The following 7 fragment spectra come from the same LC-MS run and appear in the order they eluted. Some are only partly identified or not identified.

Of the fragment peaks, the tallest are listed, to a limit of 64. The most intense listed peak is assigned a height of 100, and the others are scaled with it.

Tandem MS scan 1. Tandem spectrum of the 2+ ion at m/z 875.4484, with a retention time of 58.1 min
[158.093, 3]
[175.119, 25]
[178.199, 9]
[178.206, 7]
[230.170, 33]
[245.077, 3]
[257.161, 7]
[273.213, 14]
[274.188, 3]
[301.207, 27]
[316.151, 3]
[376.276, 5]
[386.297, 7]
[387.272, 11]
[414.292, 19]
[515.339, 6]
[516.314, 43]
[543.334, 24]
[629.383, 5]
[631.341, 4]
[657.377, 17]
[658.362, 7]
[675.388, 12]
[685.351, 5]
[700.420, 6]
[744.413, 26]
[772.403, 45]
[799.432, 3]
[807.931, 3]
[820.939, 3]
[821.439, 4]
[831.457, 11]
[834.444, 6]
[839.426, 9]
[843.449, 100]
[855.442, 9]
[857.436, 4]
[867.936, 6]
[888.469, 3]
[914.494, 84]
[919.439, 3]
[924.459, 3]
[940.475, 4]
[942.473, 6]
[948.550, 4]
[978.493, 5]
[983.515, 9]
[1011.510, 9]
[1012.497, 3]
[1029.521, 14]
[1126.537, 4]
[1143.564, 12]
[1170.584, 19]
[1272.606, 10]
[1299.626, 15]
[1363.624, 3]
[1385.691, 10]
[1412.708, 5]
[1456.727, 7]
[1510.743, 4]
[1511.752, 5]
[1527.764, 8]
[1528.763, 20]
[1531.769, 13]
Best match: (tmt)-ALENN(deam)M(ox)SLDEIVR
Match probability: 95%
Also possible: none
Assignments: 158.093 [y1-NH3]; 175.119 [y1]; 230.170 [intact tag]; 257.161 [y2-NH3]; 273.213 [a1]; 274.188 [y2]; 301.207 [b1]; 316.151 [int. SLD]; 386.297 [a2]; 387.272 [y3]; 414.292 [b2]; 515.339 [a3]; 516.314 [y4]; 543.334 [b3]; 629.383 [a4]; 631.341 [y5]; 657.377 [b4]; 744.413 [a5]; 772.403 [b5]; 831.457 [y7]; 843.449 [precursor-CH4SO++]; 855.442 [b6-CH4SO]; 914.494 [y8-CH4SO]; 919.439 [b6]; 942.473 [b7-CH4SO]; 978.493 [y8]; 1029.521 [y9-CH4SO]; 1143.564 [y10-CH4SO]; 1170.584 [b9-CH4SO]; 1272.606 [y11-CH4SO]; 1299.626 [b10-CH4SO]; 1363.624 [b10]; 1385.691 [y12-CH4SO]; 1412.708 [b11-CH4SO]

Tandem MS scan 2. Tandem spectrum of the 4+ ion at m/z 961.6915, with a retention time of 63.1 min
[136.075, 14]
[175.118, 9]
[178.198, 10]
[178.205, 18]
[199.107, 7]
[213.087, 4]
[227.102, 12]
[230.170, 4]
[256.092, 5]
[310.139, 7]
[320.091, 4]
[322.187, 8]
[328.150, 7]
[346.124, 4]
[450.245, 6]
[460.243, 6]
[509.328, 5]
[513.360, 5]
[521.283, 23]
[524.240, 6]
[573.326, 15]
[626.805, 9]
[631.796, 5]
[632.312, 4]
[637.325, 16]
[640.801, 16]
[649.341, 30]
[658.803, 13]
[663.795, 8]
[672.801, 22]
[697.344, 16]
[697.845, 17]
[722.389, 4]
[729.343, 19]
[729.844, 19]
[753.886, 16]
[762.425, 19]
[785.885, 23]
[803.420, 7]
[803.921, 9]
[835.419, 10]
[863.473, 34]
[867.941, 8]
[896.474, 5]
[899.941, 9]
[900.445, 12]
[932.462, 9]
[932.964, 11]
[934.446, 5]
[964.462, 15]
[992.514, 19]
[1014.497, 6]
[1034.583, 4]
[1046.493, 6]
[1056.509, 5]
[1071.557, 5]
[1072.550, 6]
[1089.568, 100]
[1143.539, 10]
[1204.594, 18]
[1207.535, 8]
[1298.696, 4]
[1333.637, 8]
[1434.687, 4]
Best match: (tmt)-M(diox)MLPPEC(cam)SHLLVEEYM(ox)GDTEDPETLQAQFR
Match probability: 45%
Also possible: (tmt)-MM(diox)LPPEC(cam)SHLLVEEYM(ox)GDTEDPETLQAQFR - 40%
Assignments (top candidate): 136.075 [imm(Y)]; 175.118 [y1]; 199.107 [int. PE-CO]; 213.087 [int. DP]; 227.102 [int. PE]; 230.170 [intact tag]; 310.139 [int. PET-H2O]; 320.091 [int. M(ox)GD]; 322.187 [y2]; 328.150 [int. PET]; 346.124 [int. DTE]; 450.245 [y3]; 521.283 [y4]; 524.240 [b2]; 632.312 [y5-NH3]; 637.325 [b3]; 649.341 [y5]; 658.803 [y11-NH3++]; 663.795 [b9-H2O++]; 672.801 [b9++]; 729.343 [b10++]; 729.844 [b10++ M+1]; 762.425 [y6]; 785.885 [b11++]; 835.419 [b12++]; 863.473 [y7]; 899.941 [b13++]; 900.445 [b13++ M+1]; 964.462 [b14++]; 992.514 [y8]; 1071.557 [y9-H2O]; 1072.550 [y9-NH3]; 1089.568 [y9]; 1204.594 [y10]; 1207.535 [b8]; 1333.637 [y11]; 1434.687 [y12]

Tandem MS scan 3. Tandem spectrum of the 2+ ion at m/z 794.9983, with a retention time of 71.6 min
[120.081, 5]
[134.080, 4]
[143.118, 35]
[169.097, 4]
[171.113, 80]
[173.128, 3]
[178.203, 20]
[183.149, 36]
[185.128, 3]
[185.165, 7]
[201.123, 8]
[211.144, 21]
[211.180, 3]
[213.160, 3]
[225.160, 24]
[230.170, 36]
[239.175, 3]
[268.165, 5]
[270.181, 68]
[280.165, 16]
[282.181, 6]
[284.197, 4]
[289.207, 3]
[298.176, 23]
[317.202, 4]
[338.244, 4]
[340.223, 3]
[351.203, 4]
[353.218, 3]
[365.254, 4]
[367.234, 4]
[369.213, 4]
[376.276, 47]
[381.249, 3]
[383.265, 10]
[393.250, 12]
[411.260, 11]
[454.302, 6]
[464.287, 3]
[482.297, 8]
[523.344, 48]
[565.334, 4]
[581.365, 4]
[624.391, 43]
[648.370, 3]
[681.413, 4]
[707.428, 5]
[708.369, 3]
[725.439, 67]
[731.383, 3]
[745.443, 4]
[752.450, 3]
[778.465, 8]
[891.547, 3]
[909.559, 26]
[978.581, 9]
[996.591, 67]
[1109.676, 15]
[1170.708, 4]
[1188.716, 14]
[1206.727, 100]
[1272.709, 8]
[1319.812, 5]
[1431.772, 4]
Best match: AVVLPISLATTFK(tmt)
Match probability: 99%
Also possible: none
Assignments: 120.081 [imm(F)]; 143.118 [a2]; 171.113 [b2]; 173.128 [int. IS-CO]; 183.149 [int. LP-CO]; 185.128 [int. LA]; 185.165 [int. VL-CO]; 201.123 [int. IS]; 211.144 [int. LP]; 213.160 [int. VL]; 230.170 [intact tag]; 270.181 [b3]; 280.165 [int. PIS-H2O]; 298.176 [int. PIS]; 365.254 [b4-H2O]; 376.276 [y1]; 383.265 [b4]; 411.260 [int. LPIS]; 482.297 [int. PISLA]; 523.344 [y2]; 624.391 [y3]; 707.428 [y4-H2O]; 725.439 [y4]; 778.465 [y5-H2O]; 891.547 [y6-H2O]; 909.559 [y6]; 978.581 [y7-H2O]; 996.591 [y7]; 1109.676 [y8]; 1188.716 [y9-H2O]; 1206.727 [y9]; 1319.812 [y10]

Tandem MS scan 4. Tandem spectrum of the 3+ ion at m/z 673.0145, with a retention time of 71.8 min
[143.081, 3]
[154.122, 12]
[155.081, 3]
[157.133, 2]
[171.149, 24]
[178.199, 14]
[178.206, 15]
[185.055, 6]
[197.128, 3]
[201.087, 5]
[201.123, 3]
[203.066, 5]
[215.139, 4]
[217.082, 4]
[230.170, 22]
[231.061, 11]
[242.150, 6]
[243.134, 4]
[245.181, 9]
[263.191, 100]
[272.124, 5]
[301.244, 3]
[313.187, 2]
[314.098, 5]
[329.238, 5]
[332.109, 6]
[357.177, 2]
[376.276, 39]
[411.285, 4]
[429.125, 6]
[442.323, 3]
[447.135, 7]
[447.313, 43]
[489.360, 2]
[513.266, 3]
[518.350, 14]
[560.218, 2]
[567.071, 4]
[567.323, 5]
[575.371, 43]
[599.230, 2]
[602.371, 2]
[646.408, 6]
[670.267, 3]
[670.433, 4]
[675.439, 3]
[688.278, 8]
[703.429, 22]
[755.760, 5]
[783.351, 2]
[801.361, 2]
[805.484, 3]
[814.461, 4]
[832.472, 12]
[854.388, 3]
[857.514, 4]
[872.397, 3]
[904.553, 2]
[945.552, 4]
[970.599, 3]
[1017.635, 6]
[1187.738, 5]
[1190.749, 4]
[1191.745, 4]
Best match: DDTDLGALAAEIEGAGAAK(tmt)
Match probability: 99%
Also possible: none
Assignments: 143.081 [int. AA]; 201.087 [int. AE]; 203.066 [a2]; 215.139 [int. EI-CO]; 217.082 [int. DT]; 230.170 [intact tag]; 231.061 [b2]; 242.150 [int. LGA]; 243.134 [int. EI]; 272.124 [int. AAE]; 313.187 [int. GALA]; 314.098 [b3-H2O]; 332.109 [b3]; 357.177 [int. DLGA]; 376.276 [y1]; 429.125 [b4-H2O]; 447.135 [b4]; 447.313 [y2]; 518.350 [y3]; 560.218 [b5]; 575.371 [y4]; 599.230 [b6-H2O]; 646.408 [y5]; 670.267 [b7-H2O]; 688.278 [b7]; 703.429 [y6]; 783.351 [b8-H2O]; 801.361 [b8]; 814.461 [y7-H2O]; 832.472 [y7]; 854.388 [b9-H2O]; 872.397 [b9]; 945.552 [y8]

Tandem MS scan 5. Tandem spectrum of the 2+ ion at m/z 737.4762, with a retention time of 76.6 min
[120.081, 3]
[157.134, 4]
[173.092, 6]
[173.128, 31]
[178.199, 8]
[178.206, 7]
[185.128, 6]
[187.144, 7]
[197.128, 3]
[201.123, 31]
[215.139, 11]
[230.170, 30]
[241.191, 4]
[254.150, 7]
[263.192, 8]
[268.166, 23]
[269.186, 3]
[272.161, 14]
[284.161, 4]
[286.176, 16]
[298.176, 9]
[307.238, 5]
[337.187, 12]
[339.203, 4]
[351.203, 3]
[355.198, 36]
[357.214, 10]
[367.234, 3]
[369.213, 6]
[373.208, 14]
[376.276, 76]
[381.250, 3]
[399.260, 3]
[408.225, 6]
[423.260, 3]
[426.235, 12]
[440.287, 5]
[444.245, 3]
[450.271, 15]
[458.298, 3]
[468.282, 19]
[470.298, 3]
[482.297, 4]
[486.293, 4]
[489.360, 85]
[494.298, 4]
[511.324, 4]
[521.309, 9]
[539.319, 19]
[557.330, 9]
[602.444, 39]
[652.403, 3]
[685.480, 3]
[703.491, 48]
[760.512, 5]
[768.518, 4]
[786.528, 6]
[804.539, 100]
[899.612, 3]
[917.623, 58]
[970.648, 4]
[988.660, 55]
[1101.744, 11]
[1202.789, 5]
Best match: SIATLAITTLLK(tmt)
Match probability: 99%
Also possible: none
Assignments: 157.134 [int. IA-CO]; 173.092 [int. AT]; 173.128 [a2]; 185.128 [int. IA]; 187.144 [int. TL-CO]; 197.128 [int. TL-H2O]; 201.123 [b2]; 215.139 [int. TL]; 230.170 [intact tag]; 254.150 [b3-H2O]; 268.166 [int. IAT-H2O]; 272.161 [b3]; 286.176 [int. IAT]; 355.198 [b4-H2O]; 357.214 [int. ATLA]; 373.208 [b4]; 376.276 [y1]; 399.260 [int. IATL]; 458.298 [a5]; 468.282 [b5-H2O]; 486.293 [b5]; 489.360 [y2]; 539.319 [b6-H2O]; 557.330 [b6]; 602.444 [y3]; 652.403 [b7-H2O]; 685.480 [y4-H2O]; 703.491 [y4]; 786.528 [y5-H2O]; 804.539 [y5]; 899.612 [y6-H2O]; 917.623 [y6]; 970.648 [y7-H2O]; 988.660 [y7]; 1101.744 [y8]; 1202.789 [y9]

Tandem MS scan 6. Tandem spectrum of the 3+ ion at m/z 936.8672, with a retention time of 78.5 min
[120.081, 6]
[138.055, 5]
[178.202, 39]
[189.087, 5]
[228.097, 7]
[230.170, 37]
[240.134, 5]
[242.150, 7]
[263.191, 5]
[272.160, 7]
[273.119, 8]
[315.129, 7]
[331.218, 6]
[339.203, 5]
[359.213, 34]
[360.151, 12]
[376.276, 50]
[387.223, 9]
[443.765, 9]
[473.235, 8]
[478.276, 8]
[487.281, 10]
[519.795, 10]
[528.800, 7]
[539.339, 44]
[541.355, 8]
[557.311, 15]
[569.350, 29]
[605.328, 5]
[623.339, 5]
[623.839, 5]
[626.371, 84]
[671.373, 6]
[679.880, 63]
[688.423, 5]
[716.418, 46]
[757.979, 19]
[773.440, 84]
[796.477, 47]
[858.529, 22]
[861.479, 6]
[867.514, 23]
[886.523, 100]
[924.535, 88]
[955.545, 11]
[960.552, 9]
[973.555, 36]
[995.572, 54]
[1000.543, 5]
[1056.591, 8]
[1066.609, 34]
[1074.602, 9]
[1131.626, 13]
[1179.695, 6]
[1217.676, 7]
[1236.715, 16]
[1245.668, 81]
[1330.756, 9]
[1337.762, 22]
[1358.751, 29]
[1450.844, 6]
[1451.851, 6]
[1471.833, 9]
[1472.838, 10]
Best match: (tmt)-EPLFGISTGNIITGLAAGAK(ac)SYK(tmt)
Match probability: 90%
Also possible: none
Assignments: 120.081 [imm(F)]; 189.087 [int. ST]; 230.170 [intact tag]; 242.150 [int. AK(ac)]; 272.160 [int. ITG]; 273.119 [int. TGN]; 331.218 [a1]; 359.213 [b1]; 360.151 [int. STGN]; 376.276 [y1]; 539.339 [y2]; 541.355 [a3]; 569.350 [b3]; 626.371 [y3]; 688.423 [a4]; 716.418 [b4]; 773.440 [b5]; 796.477 [y4]; 858.529 [a6]; 867.514 [y5]; 886.523 [b6]; 924.535 [y6]; 955.545 [b7-H2O]; 973.555 [b7]; 995.572 [y7]; 1056.591 [b8-H2O]; 1066.609 [y8]; 1074.602 [b8]; 1131.626 [b9]; 1179.695 [y9]; 1217.676 [a10]; 1236.715 [y10]; 1245.668 [b10]; 1330.756 [a11]; 1337.762 [y11]; 1358.751 [b11]; 1450.844 [y12]; 1451.851 [y12 M+1]; 1471.833 [b12]; 1472.838 [b12 M+1]

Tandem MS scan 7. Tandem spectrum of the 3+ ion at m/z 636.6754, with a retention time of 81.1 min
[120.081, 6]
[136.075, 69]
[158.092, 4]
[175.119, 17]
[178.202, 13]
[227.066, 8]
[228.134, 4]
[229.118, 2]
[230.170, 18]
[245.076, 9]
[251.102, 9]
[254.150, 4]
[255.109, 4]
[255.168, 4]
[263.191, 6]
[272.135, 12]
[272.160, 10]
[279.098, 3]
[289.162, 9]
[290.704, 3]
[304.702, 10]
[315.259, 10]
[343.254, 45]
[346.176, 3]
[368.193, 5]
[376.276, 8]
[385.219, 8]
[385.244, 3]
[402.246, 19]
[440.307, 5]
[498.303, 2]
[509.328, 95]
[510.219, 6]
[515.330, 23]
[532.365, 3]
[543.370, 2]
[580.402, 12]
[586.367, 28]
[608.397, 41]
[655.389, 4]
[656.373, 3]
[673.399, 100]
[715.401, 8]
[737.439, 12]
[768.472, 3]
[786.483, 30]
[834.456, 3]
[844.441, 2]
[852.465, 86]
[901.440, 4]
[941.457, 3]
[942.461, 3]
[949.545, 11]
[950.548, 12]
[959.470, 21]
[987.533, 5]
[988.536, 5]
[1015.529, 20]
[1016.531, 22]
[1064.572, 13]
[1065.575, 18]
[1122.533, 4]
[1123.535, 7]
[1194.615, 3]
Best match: (tmt)-LP(ox)C(cam)VEDYLSAILNR
Match probability: 55%
Also possible: something unlisted - 45%
Assignments: 136.075 [imm(Y)]; 158.092 [y1-NH3]; 175.119 [y1]; 227.066 [int. ED-H2O]; 228.134 [int. LN]; 229.118 [int. VE]; 230.170 [intact tag]; 245.076 [int. ED]; 251.102 [int. DY-CO]; 254.150 [int. LSA-H2O]; 272.135 [y2-NH3]; 272.160 [int. LSA]; 279.098 [int. DY]; 289.162 [y2]; 315.259 [a1]; 343.254 [b1]; 385.219 [y3-NH3]; 385.244 [int. LSAI]; 402.246 [y3]; 498.303 [y4-NH3]; 515.330 [y4]; 586.367 [y5]; 655.389 [y6-H2O]; 656.373 [y6-NH3]; 673.399 [y6]; 715.401 [b4]; 768.472 [y7-H2O]; 786.483 [y7]; 844.441 [b5]; 941.457 [b6-H2O]; 942.461 [b6-H2O M+1]; 949.545 [y8]; 950.548 [y8 M+1]; 959.470 [b6]; 1064.572 [y9]; 1122.533 [b7]

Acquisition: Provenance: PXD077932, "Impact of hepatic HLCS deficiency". Source species: Mus musculus. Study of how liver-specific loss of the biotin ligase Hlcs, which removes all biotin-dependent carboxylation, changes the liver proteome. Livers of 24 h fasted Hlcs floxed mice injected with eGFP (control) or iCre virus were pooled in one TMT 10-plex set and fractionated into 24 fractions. The sample: run type: fraction series; material: liver; genotype: Hlcs floxed; time: 24 h fasted; tmt mix: eGFP-injected control and iCre-injected Hlcs liver knockout; fraction: 24. Digest: trypsin. Mass spectrometer: Orbitrap Fusion Lumos. Fragmentation method: HCD.